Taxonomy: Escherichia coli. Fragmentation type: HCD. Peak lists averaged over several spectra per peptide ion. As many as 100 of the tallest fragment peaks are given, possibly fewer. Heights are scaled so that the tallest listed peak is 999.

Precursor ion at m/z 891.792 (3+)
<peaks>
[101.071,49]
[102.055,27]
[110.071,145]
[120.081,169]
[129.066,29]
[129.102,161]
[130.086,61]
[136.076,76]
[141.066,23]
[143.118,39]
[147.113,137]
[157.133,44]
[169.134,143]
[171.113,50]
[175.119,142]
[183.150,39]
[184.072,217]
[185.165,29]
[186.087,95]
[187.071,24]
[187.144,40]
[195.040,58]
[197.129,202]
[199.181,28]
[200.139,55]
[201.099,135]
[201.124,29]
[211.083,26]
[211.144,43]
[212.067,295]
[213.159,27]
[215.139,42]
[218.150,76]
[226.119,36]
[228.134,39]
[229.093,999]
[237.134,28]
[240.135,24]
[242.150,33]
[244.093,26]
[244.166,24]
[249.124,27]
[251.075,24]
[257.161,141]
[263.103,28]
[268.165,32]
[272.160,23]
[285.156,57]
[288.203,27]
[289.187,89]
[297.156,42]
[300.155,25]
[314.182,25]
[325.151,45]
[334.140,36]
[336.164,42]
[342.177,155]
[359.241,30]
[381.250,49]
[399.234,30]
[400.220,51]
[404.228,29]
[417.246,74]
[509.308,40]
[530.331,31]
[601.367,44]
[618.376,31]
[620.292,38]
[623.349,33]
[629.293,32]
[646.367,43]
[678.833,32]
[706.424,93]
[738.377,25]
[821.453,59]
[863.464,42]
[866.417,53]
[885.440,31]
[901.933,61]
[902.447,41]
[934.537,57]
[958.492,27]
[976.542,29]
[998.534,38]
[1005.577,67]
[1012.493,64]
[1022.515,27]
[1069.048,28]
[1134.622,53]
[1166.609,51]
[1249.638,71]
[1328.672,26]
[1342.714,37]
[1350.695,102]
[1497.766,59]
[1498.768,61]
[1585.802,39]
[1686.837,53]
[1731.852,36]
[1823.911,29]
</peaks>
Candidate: NNIPVIAQHTGADSASVIFDAIQAAK and a sodium ion in place of a proton (+21.982 Da), position not fixed by the fragments - 0.99
From protein: Signal recognition particle receptor FtsY (ftsY, P10121); Residues: 347-372
Identified fragments: 101.071 (imm(Q)) | 110.071 (imm(H)) | 120.081 (imm(F)) | 129.066 (int(GA)) | 129.102 (y1-H2O) | 130.086 (y1-NH3) | 147.113 (y1) | 169.134 (int(PV-CO)) | 183.150 (int(IP-CO)) | 185.165 (int(VI-CO)) | 187.071 (int(AD)) | 197.129 (int(PV)) | 200.139 (y2-H2O) | 201.099 (a2) | 201.124 (y2-NH3) | 211.083 (b2-H2O) | 211.144 (int(IP)) | 212.067 (b2-NH3) | 213.159 (int(VI)) | 218.150 (y2) | 228.134 (int(NI)) | 229.093 (b2) | 242.150 (int(IQ)) | 244.093 (int(GAD)) | 272.160 (y3-NH3) | 289.187 (y3) | 314.182 (a3) | 325.151 (b3-NH3) | 342.177 (b3) | 381.250 (int(PVIA)) | 399.234 (y4-H2O) | 400.220 (y4-NH3) | 417.246 (y4) | 509.308 (int(PVIAQ)) | 530.331 (y5) | 601.367 (y6) | 646.367 (int(PVIAQH)) | 738.377 (y7) | 885.440 (y8) | 998.534 (y9) | 1166.609 (y23 2+) | 1686.837 (y17)